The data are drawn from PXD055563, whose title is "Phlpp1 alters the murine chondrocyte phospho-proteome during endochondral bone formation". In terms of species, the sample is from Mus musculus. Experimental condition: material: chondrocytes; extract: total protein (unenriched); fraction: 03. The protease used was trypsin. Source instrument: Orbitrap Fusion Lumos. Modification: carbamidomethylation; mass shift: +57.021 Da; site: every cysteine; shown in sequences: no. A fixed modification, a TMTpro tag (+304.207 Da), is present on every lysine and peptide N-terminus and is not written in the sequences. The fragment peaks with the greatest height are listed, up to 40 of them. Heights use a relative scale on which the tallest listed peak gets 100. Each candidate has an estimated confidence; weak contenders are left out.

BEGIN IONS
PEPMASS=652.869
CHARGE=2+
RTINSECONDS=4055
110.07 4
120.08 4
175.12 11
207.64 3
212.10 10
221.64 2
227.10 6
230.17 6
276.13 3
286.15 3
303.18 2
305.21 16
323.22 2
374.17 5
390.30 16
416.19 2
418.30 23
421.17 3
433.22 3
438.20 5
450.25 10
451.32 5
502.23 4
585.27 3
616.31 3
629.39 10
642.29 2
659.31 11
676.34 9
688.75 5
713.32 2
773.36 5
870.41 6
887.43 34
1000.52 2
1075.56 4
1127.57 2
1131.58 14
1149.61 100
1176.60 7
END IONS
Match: IPNPEFQR (confident, 99%)
Molecular formula: C53[13C]7H94N14[15N]2O16; Theoretical neutral mass: 1303.7209 Da; Explained intensity: 55%; Bond coverage: 5 of 7; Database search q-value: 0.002; Organism: Mus musculus
Peak identities: 120.08 immonium F, 175.12 y1, 212.10 internal PN, 227.10 internal PE, 276.13 internal FQ, 286.15 y2-17, 303.18 y2, 305.21 intact tag, 374.17 internal PEF, 390.30 a1, 418.30 b1, 433.22 y3-17, 438.20 internal PNPE, 450.25 y3, 502.23 internal PEFQ, 585.27 internal PNPEF, 629.39 b3, 659.31 y5-17, 676.34 y5, 713.32 internal PNPEFQ, 773.36 y6-17, 870.41 y7-17, 887.43 y7